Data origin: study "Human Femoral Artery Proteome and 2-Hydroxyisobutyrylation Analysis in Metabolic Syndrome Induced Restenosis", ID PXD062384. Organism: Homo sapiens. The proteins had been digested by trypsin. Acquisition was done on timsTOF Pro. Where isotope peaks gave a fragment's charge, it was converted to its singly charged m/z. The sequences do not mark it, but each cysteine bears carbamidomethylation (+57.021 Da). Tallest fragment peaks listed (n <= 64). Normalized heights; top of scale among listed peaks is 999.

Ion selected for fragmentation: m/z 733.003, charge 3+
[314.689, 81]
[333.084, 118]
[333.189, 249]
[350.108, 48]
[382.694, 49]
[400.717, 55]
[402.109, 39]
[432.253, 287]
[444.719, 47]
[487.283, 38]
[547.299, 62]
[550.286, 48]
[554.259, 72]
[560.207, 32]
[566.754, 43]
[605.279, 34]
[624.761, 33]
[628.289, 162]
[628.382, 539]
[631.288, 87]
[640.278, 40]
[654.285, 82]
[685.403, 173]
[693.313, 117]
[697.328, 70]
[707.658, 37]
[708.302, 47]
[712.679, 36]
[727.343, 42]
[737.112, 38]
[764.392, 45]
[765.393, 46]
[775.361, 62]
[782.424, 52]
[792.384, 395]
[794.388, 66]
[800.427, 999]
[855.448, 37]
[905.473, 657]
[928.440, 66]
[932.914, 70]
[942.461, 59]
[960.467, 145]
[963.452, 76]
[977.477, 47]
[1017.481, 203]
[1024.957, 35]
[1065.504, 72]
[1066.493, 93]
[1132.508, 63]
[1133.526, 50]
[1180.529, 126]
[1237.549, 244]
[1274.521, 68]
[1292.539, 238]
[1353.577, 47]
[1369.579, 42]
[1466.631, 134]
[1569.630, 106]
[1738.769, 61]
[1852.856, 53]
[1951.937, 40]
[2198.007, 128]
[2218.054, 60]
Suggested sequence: NMVHPNVICDGCN(deam)GPVVGTR (high, 99%)
Formula: C89H145N29O30S3
Intensity explained: 71%
Cleavages seen: 13 of 19
Protein match: Sequestosome-1 (SQSTM1, Q13501)
Location: 120-139
Protein's organism: Homo sapiens
Precursor neutral mass: 2195.987 Da
Order not shown by the fragments: N1-M2, H4-N6, P15-V16, G18-R20
Assignments:
y3 +GTR 333.189
y4 +V 432.253
y6 +PV 628.382
y6++ 314.689
y7 +G 685.403
y8 +N(deam) 800.427
y8++ 400.717
y9 +C 960.467
y10 +G 1017.481
y11 +D 1132.508
y11++ 566.754
y12 +C 1292.539
y17 1852.856
y18 +V 1951.937
b6 693.313
b7 +V 792.384
b8 +I 905.473
b9 +C 1065.504
b10 +D 1180.529
b11 +G 1237.549
b14 +CN(deam)G 1569.630
b17++ +PVV 932.914
y8-H2O 782.424
y9-H2O 942.461
y12-H2O 1274.521
b7-NH3 775.361
b8-NH3++ 444.719
a7 764.392